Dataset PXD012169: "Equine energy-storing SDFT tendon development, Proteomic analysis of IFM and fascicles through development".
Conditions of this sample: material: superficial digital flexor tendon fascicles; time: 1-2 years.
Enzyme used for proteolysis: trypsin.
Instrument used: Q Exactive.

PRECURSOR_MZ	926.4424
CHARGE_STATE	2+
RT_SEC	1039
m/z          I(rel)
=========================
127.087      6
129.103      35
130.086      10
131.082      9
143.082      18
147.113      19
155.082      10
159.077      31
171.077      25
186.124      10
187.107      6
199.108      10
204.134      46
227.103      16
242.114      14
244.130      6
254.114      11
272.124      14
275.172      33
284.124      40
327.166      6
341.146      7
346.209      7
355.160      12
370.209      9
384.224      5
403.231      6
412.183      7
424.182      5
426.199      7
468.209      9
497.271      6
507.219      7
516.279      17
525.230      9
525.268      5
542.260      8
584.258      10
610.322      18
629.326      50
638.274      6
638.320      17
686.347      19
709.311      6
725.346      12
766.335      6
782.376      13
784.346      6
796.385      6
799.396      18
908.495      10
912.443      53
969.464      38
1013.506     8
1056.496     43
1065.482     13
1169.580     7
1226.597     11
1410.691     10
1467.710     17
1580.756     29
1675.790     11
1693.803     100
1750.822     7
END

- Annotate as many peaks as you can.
  147.113 -> y1; 204.134 -> y2; 275.172 -> y3; 346.209 -> y4; 403.231 -> y5; 516.279 -> y6; 629.326 -> y7; 686.347 -> y8; 799.396 -> y9; 912.443 -> y10; 969.464 -> y11; 1056.496 -> y12; 1169.580 -> y13; 1226.597 -> y14; 1410.691 -> y16; 1467.710 -> y17; 1580.756 -> y18; 1693.803 -> y19; 1750.822 -> y20; 159.077 -> b2; 272.124 -> b3; 796.385 -> b9; 129.103 -> y1-H2O; 130.086 -> y1-NH3; 186.124 -> y2-H2O; 187.107 -> y2-NH3; 782.376 -> y9-NH3; 725.346 -> y17-H2O++; 1675.790 -> y19-H2O; 254.114 -> b3-H2O; 424.182 -> b5-H2O; 131.082 -> a2; 244.130 -> a3; 127.087 -> int(GP-CO); 143.082 -> int(AA); 155.082 -> int(GP); 171.077 -> int(GP(+15.99)); 199.108 -> int(P(+15.99)P(+15.99)-CO); 227.103 -> int(P(+15.99)P(+15.99)); 242.114 -> int(GPS); 284.124 -> int(GP(+15.99)P(+15.99)); 341.146 -> int(GP(+15.99)P(+15.99)G); 355.160 -> int(P(+15.99)GPS); 412.183 -> int(P(+15.99)GPSG); 426.199 -> int(P(+15.99)P(+15.99)GAA); 468.209 -> int(P(+15.99)P(+15.99)GPS); 525.230 -> int(P(+15.99)P(+15.99)GPSG); 525.268 -> int(P(+15.99)GPSGI)

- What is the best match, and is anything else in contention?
  1) TGP(+15.99)P(+15.99)GPSGISGP(+15.99)P(+15.99)GP(+15.99)P(+15.99)GAAGK (0.90)

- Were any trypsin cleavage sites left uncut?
  No, none.

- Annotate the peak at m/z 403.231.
  The signal at m/z 403.231 corresponds to y5, namely the last 5 residues (GAAGK), charge 1+.

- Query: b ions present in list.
  b2, b3 and b9.

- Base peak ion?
  That peak, m/z 1693.803, is y19: the last 19 residues (PPGPSGISGPPGPPGAAGK), charge 1+.